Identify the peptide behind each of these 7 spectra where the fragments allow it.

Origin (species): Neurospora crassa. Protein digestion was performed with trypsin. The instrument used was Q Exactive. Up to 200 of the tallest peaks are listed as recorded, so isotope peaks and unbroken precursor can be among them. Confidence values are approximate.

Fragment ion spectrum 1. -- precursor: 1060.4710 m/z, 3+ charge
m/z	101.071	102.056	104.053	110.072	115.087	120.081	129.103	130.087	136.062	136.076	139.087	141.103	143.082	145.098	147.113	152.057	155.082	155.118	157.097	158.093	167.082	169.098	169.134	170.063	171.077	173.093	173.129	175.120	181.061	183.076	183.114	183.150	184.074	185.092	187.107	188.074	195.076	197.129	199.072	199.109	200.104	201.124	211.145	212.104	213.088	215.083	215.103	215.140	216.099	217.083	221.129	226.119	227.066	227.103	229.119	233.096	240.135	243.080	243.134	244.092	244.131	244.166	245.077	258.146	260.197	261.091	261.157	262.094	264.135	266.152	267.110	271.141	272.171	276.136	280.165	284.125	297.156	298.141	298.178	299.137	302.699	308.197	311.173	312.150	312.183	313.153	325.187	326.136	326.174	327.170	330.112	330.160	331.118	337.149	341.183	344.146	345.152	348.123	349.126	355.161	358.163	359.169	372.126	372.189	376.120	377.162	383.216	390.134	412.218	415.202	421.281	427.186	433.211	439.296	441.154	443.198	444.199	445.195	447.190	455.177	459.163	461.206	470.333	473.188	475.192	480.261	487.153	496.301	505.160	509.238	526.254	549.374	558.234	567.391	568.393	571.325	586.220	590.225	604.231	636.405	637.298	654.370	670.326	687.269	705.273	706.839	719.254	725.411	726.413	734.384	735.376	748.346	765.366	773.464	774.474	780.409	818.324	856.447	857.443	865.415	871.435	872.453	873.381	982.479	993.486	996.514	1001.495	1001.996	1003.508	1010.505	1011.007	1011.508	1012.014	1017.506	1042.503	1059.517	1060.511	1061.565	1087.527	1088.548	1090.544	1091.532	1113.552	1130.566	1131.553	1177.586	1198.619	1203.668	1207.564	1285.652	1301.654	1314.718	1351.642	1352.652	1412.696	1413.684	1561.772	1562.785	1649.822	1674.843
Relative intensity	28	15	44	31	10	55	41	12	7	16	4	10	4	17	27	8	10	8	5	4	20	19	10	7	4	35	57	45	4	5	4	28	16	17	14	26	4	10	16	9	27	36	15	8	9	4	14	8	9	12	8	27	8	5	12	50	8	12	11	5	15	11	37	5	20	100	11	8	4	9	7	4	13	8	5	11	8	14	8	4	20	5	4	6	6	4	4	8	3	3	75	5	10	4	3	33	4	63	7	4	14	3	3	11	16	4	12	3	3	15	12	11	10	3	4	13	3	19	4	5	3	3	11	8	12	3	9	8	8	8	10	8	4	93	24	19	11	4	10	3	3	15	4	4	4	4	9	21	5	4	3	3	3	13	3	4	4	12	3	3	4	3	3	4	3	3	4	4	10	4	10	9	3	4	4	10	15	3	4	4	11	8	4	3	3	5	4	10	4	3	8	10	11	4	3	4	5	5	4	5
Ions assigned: 101.07 is immonium Q | 102.06 is immonium E | 104.05 is immonium M | 110.07 is immonium H | 129.10 is y1-H2O | 130.09 is y1-NH3 | 147.11 is y1 | 233.10 is a2 | 243.08 is b2-H2O | 260.20 is y2 | 261.09 is b2 | 262.09 is b2 iso1 | 308.20 is internal-PPI | 326.14 is internal-EDV-H2O | 330.11 is b3-H2O | 331.12 is b3-H2O iso1 | 344.15 is internal-EDV | 345.15 is internal-EDV iso1 | 348.12 is b3 | 349.13 is b3 iso1 | 358.16 is internal-IED | 359.17 is internal-IED iso1 | 372.13 is internal-EME-H2O | 376.12 is internal-MED | 390.13 is internal-EME | 421.28 is internal-PPII | 433.21 is a4 | 443.20 is b4-H2O | 444.20 is b4-H2O iso1 | 445.20 is internal-SIED | 461.21 is b4 | 470.33 is y4 | 473.19 is internal-EDVE | 505.16 is internal-EMED | 567.39 is y5 | 568.39 is y5 iso1 | 636.41 is y6-H3PO4 | 687.27 is b6-H2O | 705.27 is b6 | 706.84 is y12-NH3++ | 734.38 is y6 | 773.46 is y7-H3PO4 | 774.47 is y7-H3PO4 iso1 | 982.48 is y8-H2O | 1203.67 is y11-H3PO4 | 1301.65 is y11 | 1412.70 is y12-NH3
Suggested sequence: MESIEDVEMEDVDEVQSTIEHS[Phospho]PPIIK [0.80]; else MESIEDVEMEDVDEVQS[Phospho]TIEHSPPIIK [0.05]; else anything else [0.15]
These differ only in where the modification sits.
Protein match: Endonuclease III homolog (NTH1, Q1K6M7)
Observed mass: 3178.391 Da

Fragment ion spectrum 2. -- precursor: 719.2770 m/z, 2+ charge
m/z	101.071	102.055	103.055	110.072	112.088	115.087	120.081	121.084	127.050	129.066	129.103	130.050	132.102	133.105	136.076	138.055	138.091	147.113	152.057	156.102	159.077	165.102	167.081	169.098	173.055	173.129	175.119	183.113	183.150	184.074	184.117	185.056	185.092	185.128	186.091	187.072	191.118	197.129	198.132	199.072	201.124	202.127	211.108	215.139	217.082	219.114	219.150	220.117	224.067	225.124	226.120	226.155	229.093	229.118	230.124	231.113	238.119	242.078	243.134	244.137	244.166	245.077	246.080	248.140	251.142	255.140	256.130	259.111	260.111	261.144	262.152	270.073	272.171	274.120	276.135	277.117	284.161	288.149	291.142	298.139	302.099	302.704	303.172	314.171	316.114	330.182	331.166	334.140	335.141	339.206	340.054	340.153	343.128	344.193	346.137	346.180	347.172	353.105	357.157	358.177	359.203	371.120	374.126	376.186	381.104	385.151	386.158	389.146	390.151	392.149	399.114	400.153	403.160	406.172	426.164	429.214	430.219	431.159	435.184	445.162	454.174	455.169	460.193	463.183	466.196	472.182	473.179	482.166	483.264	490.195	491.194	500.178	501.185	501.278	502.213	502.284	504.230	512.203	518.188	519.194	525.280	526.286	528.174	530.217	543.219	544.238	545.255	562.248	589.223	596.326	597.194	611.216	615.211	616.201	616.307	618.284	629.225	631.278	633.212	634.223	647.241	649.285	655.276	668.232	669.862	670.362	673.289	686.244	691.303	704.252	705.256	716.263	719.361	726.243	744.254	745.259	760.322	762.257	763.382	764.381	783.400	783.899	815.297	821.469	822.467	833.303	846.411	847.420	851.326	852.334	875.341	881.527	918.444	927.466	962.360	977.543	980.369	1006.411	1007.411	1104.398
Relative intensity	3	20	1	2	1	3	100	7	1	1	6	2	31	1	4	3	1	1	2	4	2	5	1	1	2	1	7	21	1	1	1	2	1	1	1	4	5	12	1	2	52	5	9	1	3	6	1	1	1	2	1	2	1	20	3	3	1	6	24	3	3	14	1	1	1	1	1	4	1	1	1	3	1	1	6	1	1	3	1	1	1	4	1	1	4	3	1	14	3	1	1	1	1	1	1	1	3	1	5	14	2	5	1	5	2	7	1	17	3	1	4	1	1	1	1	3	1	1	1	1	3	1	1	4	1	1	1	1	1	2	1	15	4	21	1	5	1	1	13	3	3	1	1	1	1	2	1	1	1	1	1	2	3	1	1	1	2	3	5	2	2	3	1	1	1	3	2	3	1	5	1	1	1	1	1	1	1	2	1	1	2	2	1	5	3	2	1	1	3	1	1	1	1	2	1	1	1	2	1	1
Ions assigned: 102.06 is a1 | 120.08 is immonium F | 121.08 is immonium F iso1 | 132.10 is y1 | 133.11 is y1 iso1 | 159.08 is internal-AD-CO | 173.06 is internal-GD | 187.07 is internal-AD | 191.12 is internal-FA-CO | 201.12 is a2 | 202.13 is a2 iso1 | 211.11 is b2-H2O | 217.08 is internal-DE-CO | 219.11 is internal-FA | 220.12 is internal-FA iso1 | 229.12 is b2 | 230.12 is b2 iso1 | 243.13 is y2-H2O | 244.14 is y2-H2O iso1 | 245.08 is internal-DE | 246.08 is internal-DE iso1 | 261.14 is y2 | 277.12 is internal-EF | 302.10 is internal-GDE | 316.11 is internal-ADE | 334.14 is internal-FAD | 335.14 is internal-FAD iso1 | 340.05 is internal-S[Phospho]GD | 358.18 is b3-H2O | 376.19 is b3 | 429.21 is b4-H2O | 430.22 is b4-H2O iso1 | 463.18 is internal-FADE | 502.21 is y5-H3PO4 | 544.24 is b5-H2O | 562.25 is b5 | 649.29 is y6-H3PO4
Suggested sequence: EVFADEFS[Phospho]GDEL [0.99]
Modifications: phosphorylation on S8
Theoretical neutral mass: 1436.5385 Da
Intensity explained: 50%
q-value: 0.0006
Protein match: AMP-binding enzyme (NCU02107, Q7SDM6)
Observed mass: 1436.539 Da

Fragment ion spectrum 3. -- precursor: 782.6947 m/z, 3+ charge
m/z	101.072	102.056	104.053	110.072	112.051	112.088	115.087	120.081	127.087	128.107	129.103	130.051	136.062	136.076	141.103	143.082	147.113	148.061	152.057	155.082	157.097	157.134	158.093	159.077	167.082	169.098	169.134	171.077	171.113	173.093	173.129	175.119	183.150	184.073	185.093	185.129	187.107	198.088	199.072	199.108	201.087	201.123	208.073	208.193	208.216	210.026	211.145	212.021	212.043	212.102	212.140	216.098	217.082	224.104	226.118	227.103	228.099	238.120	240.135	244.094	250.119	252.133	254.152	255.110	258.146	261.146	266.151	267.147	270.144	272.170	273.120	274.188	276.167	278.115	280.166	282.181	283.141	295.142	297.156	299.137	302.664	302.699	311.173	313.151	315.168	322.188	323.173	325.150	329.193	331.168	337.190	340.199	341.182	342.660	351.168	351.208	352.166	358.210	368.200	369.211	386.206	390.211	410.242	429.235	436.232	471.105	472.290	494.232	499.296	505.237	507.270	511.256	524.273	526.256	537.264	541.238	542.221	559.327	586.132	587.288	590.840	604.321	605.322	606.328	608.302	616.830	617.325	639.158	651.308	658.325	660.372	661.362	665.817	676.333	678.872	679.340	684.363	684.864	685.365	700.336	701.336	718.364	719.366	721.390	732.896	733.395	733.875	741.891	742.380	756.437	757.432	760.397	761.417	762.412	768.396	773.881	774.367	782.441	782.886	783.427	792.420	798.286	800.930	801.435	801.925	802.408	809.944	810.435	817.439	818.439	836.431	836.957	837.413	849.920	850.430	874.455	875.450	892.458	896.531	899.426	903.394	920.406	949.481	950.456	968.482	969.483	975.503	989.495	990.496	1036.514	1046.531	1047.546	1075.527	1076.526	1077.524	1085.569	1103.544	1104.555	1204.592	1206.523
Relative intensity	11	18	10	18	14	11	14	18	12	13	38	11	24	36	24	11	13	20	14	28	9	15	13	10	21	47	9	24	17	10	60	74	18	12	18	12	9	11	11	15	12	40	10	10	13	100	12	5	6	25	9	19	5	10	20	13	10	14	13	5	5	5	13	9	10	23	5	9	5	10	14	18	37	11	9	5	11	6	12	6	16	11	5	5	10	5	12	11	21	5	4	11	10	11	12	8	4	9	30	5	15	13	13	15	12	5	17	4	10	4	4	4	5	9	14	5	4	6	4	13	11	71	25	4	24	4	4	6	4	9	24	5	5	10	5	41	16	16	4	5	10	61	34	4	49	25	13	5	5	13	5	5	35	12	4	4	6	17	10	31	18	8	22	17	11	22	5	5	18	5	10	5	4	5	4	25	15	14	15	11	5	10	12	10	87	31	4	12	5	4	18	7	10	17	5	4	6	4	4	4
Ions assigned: 101.07 is immonium Q | 104.05 is immonium M | 112.09 is immonium R-NH3 | 158.09 is y1-NH3 | 175.12 is y1 | 276.17 is y2 | 280.17 is y5++ | 358.21 is y3-NH3 | 472.29 is y4 | 559.33 is y5 | 660.37 is y6 | 761.42 is y7 | 874.46 is y8-H2O | 892.46 is y8 | 949.48 is y9 | 1046.53 is y10 | 1076.53 is b11 | 1077.52 is b11 iso1 | 1103.54 is y11 | 1104.56 is y11 iso1
Suggested sequence: RQTGM[Oxidation]GALGSTS[Phospho]GPGMTTSPVTR [0.30]; else RQTGM[Oxidation]GALGS[Phospho]TSGPGMTTSPVTR [0.30]; else RQT[Phospho]GM[Oxidation]GALGSTSGPGMTTSPVTR [0.20]; else RQTGM[Oxidation]GALGST[Phospho]SGPGMTTSPVTR [0.05]
These differ only in where the modification sits.
Protein match: phosphoinositide 5-phosphatase (NCU03298, Q7SEP4)
Observed mass: 2345.062 Da

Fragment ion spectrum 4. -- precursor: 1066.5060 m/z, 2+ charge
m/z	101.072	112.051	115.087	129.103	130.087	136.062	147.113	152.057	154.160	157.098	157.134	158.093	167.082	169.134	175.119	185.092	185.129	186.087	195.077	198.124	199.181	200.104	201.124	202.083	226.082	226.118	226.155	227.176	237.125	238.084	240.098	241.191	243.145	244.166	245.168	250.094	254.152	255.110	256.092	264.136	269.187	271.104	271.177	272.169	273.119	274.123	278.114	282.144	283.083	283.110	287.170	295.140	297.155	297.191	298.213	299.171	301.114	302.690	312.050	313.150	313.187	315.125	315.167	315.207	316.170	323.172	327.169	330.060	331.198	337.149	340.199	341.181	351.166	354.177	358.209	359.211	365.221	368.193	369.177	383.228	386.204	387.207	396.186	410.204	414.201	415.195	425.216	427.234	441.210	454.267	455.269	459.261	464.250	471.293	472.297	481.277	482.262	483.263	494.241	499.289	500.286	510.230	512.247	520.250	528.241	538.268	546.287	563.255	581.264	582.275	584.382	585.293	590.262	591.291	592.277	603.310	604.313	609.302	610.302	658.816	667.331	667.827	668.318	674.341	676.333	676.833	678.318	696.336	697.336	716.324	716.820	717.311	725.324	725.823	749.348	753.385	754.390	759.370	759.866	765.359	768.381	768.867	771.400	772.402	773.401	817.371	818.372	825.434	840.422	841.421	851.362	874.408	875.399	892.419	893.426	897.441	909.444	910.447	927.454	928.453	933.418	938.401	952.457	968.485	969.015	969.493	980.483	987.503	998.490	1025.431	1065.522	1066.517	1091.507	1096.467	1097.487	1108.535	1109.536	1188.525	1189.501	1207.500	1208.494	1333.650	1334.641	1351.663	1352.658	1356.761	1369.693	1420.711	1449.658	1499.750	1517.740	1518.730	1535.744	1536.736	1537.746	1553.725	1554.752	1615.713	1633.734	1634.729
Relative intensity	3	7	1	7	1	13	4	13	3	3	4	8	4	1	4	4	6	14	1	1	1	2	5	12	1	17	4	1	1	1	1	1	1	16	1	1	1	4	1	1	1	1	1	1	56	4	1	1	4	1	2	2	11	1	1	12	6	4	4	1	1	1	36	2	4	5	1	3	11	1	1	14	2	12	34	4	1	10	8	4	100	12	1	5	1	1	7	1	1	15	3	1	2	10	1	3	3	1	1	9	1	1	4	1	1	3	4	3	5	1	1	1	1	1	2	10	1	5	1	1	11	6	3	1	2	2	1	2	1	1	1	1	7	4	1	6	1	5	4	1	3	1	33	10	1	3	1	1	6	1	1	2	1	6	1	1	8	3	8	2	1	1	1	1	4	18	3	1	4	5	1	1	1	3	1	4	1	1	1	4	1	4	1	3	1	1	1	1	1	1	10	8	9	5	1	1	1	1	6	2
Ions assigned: 101.07 is immonium Q | 129.10 is y1-H2O | 130.09 is y1-NH3 | 147.11 is y1 | 157.10 is internal-PS-CO | 157.13 is internal-AI-CO | 158.09 is internal-NA-CO | 167.08 is internal-PS-H2O | 185.09 is internal-PS | 185.13 is internal-AI | 186.09 is internal-NA | 198.12 is internal-PQ-CO | 200.10 is internal-QA | 201.12 is b2 | 202.08 is internal-SN | 226.12 is internal-PQ | 226.16 is y2-H2O | 244.17 is y2 | 245.17 is y2 iso1 | 255.11 is internal-SNA-H2O | 264.14 is internal-PSP-H2O | 273.12 is internal-SNA | 274.12 is internal-SNA iso1 | 282.14 is internal-PSP | 287.17 is a3 | 295.14 is internal-SPQ-H2O | 297.16 is b3-H2O | 299.17 is internal-NAI | 313.15 is internal-SPQ | 313.19 is y3-H2O | 315.17 is b3 | 316.17 is b3 iso1 | 331.20 is y3 | 354.18 is internal-PQQ | 358.21 is a4 | 359.21 is a4 iso1 | 368.19 is b4-H2O | 369.18 is b4-NH3 | 386.20 is b4 | 387.21 is b4 iso1 | 410.20 is internal-PSPQ | 415.20 is internal-QQAS | 425.22 is internal-PQQA | 441.21 is internal-SPQQ | 459.26 is y4 | 471.29 is a5 | 472.30 is a5 iso1 | 481.28 is b5-H2O | 482.26 is b5-NH3 | 483.26 is b5-NH3 iso1 | 499.29 is b5 | 512.25 is internal-PQQAS | 528.24 is internal-PAGSQS | 546.29 is y5 | 603.31 is y6 | 604.31 is y6 iso1 | 609.30 is internal-PSPQQA | 610.30 is internal-PSPQQA iso1 | 676.33 is y14-H3PO4++ | 676.83 is y14-H3PO4++ iso1 | 716.32 is y14-H2O++ | 716.82 is y14-H2O++ iso1 | 725.32 is y14++ | 725.82 is y14++ iso1 | 753.39 is y8-H2O | 754.39 is y8-H2O iso1 | 768.38 is y16-H3PO4++ | 771.40 is y8 | 772.40 is y8 iso1 | 773.40 is y8 iso2 | 817.37 is y16++ | 840.42 is y9-H3PO4 | 841.42 is y9-H3PO4 iso1 | 927.45 is y10-H3PO4 | 928.45 is y10-H3PO4 iso1 | 938.40 is y9 | 998.49 is y11-H3PO4 | 1025.43 is y10 | 1096.47 is y11 | 1207.50 is y12-NH3 | 1208.49 is y12-NH3 iso1 | 1351.66 is y14-H3PO4 | 1352.66 is y14-H3PO4 iso1 | 1535.74 is y16-H3PO4 | 1536.74 is y16-H3PO4 iso1 | 1537.75 is y16-H3PO4 iso2 | 1615.71 is y16-H2O | 1633.73 is y16 | 1634.73 is y16 iso1
Suggested sequence: ISNAIPSPQQASS[Phospho]PAGSQSPK [0.95]; else ISNAIPSPQQAS[Phospho]SPAGSQSPK [0.05]
These differ only in where the modification sits.
Modifications: phosphorylation on S13
Theoretical neutral mass: 2130.9947 Da
Intensity explained: 69%
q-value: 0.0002
Protein match: phosphoserine phosphatase (NCU02004, Q7SFM8)
Observed mass: 2130.997 Da

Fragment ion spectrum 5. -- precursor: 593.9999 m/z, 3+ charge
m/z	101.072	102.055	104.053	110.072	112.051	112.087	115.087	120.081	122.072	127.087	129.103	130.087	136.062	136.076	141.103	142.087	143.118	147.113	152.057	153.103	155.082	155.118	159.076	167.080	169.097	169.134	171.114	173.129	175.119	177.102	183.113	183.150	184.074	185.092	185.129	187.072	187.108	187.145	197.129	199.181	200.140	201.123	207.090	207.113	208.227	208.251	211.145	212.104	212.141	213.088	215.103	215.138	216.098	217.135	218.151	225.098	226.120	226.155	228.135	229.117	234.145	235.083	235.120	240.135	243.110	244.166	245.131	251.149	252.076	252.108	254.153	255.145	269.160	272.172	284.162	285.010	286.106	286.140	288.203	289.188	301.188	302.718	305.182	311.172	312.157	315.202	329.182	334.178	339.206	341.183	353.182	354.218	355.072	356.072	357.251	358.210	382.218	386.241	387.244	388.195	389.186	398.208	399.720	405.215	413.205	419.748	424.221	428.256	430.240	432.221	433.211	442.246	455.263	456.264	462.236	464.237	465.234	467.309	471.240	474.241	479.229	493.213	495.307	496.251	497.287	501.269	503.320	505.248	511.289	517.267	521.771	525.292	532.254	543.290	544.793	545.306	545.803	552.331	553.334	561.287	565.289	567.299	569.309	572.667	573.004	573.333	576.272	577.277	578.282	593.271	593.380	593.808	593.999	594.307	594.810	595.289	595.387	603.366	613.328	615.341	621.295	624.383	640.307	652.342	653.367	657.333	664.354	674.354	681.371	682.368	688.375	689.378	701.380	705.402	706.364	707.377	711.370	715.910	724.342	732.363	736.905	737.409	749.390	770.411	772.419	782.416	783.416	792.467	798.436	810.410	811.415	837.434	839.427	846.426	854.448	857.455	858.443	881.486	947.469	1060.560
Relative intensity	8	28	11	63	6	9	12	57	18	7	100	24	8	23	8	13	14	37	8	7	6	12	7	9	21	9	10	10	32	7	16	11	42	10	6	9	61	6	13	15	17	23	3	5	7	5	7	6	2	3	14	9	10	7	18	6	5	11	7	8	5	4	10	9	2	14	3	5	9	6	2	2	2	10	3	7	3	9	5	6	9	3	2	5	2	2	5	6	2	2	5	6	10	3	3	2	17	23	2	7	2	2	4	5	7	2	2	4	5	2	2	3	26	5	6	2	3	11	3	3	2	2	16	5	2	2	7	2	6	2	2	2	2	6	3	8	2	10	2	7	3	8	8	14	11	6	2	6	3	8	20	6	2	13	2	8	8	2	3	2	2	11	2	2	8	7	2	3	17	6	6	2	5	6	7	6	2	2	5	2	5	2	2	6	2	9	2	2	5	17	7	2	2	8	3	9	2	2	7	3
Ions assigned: 102.06 is immonium E | 129.10 is y1-H2O | 130.09 is y1-NH3 | 147.11 is y1 | 169.10 is b2-NH3 | 200.14 is y2-H2O | 201.12 is y2-NH3 | 218.15 is y2 | 254.15 is b5-H2O++ | 289.19 is y3 | 386.24 is y4 | 387.24 is y4 iso1 | 399.72 is y8++ | 428.26 is b4 | 501.27 is y5 | 594.00 is prec+++ | 701.38 is y7 | 792.47 is b8-H2O | 798.44 is y8 | 881.49 is y9-H2O
Suggested sequence: KGELPVVSATPSLDPAAK [0.90]
Modifications: none
Theoretical neutral mass: 1778.9778 Da
Intensity explained: 19%
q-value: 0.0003
Protein match: Heat shock protein hsp88 (hsp88, O74225)
Observed mass: 1778.978 Da

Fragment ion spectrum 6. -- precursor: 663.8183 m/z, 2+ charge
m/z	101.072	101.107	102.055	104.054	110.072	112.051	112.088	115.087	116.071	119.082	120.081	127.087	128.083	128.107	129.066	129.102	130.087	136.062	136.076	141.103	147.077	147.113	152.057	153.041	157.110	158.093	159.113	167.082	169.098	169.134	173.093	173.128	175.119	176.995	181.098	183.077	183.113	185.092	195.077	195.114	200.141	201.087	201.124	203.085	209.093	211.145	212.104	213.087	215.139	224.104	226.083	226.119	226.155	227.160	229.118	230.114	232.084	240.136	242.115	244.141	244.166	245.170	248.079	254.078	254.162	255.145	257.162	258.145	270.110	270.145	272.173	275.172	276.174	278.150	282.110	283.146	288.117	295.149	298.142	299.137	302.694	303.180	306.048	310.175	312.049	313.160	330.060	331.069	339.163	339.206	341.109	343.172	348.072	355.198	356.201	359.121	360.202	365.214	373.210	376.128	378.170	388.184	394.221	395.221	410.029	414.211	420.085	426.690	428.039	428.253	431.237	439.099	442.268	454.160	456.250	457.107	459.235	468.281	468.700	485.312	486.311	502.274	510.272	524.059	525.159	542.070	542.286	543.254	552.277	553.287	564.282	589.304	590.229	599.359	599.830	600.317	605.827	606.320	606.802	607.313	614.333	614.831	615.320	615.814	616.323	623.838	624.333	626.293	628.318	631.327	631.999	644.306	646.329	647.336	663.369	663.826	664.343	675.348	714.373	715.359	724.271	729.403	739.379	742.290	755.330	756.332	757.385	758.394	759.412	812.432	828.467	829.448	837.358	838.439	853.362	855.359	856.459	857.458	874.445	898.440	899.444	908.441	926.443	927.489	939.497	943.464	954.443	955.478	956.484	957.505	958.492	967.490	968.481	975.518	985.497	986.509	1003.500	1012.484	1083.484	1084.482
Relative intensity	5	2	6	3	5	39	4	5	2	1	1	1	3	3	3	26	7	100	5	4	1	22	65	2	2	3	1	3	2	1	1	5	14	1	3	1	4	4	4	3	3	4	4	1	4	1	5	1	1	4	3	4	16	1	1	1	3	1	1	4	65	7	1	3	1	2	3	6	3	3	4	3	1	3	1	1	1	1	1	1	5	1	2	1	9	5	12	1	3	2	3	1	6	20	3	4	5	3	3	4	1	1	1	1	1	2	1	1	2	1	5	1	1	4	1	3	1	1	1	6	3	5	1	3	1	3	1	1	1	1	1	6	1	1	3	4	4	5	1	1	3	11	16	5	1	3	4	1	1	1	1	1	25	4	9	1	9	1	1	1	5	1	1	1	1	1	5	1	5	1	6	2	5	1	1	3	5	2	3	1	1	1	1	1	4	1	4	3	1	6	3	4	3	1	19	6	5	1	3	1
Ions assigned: 101.11 is immonium K | 102.06 is immonium E | 112.09 is immonium R-NH3 | 129.10 is y1-H2O | 130.09 is y1-NH3 | 147.11 is y1 | 226.16 is y2-H2O | 227.16 is y2-H2O iso1 | 244.14 is b2 | 244.17 is y2 | 245.17 is y2 iso1 | 313.16 is b3-H3PO4 | 355.20 is y3-H2O | 356.20 is y3-H2O iso1 | 373.21 is y3 | 414.21 is b4-H3PO4 | 543.25 is b5-H3PO4 | 614.83 is prec-H3PO4++ | 644.31 is b6-H3PO4 | 724.27 is b6-H2O | 742.29 is b6 | 757.39 is b7-H3PO4 | 758.39 is b7-H3PO4 iso1 | 837.36 is b7-H2O | 855.36 is b7 | 856.46 is b8-H3PO4 | 857.46 is b8-H3PO4 iso1 | 926.44 is a8 | 954.44 is b8 | 985.50 is b9-H3PO4 | 986.51 is b9-H3PO4 iso1 | 1083.48 is b9 | 1084.48 is b9 iso1
Suggested sequence: RSS[Phospho]TETLVEPK [0.60]; else RSST[Phospho]ETLVEPK [0.20]; else RS[Phospho]STETLVEPK [0.15]
These differ only in where the modification sits.
Protein match: NACHT domain-containing protein (NCU08565, Q7SB29)
Observed mass: 1325.622 Da

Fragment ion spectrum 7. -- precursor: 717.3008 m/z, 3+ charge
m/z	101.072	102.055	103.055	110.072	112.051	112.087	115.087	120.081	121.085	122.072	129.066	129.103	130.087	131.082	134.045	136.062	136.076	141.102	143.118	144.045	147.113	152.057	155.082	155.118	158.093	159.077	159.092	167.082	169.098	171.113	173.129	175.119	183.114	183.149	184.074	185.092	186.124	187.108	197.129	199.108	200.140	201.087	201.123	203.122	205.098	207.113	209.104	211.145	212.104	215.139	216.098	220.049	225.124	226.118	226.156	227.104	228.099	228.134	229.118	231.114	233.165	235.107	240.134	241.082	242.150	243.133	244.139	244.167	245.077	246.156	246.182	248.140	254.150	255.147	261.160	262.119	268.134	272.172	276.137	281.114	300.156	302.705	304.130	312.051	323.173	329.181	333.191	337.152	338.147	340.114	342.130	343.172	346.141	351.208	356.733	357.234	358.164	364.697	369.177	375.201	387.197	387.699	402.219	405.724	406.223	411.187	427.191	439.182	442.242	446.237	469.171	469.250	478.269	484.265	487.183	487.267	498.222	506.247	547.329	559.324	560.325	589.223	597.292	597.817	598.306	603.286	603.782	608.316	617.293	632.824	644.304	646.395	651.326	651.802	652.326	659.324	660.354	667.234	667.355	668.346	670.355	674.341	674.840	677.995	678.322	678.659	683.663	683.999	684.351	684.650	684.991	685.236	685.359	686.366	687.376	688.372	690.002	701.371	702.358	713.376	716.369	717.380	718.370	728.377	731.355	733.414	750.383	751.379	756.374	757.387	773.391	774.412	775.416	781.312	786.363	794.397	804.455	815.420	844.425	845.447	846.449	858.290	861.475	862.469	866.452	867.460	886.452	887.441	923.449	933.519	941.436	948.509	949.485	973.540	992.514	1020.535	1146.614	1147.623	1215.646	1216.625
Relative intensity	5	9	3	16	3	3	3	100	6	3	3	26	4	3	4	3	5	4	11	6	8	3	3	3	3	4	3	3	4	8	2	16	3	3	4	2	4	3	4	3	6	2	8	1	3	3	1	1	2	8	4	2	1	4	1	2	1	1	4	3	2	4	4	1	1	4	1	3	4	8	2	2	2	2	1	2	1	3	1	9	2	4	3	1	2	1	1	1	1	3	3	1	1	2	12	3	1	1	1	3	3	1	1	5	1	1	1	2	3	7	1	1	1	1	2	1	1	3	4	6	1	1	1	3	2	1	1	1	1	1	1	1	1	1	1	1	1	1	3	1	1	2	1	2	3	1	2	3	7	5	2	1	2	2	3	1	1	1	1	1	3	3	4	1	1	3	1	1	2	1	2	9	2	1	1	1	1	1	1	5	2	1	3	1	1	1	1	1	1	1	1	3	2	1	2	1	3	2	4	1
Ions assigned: 101.07 is immonium Q | 102.06 is immonium E | 112.09 is immonium R-NH3 | 120.08 is immonium F | 121.09 is immonium F iso1 | 158.09 is y1-NH3 | 175.12 is y1 | 246.16 is y2 | 329.18 is internal-SQL | 358.16 is internal-ELD | 375.20 is y3 | 446.24 is y4 | 487.18 is b5-H2O | 559.32 is y5 | 560.33 is y5 iso1 | 670.36 is y6-NH3 | 684.65 is prec-H3PO4+++ | 687.38 is y6 | 731.36 is y13-NH3++ | 757.39 is y7-NH3 | 774.41 is y7 | 775.42 is y7 iso1 | 845.45 is y8 | 846.45 is y8 iso1 | 992.51 is y9
Suggested sequence: SSNTDS[Phospho]ELDEFASQLAEAR [0.35]; else S[Phospho]SNTDSELDEFASQLAEAR [0.25]; else SSNT[Phospho]DSELDEFASQLAEAR [0.20]; else SS[Phospho]NTDSELDEFASQLAEAR [0.20]
These differ only in where the modification sits.
Protein match: Uncharacterized protein (NCU05575, Q7S6Y8)
Observed mass: 2148.881 Da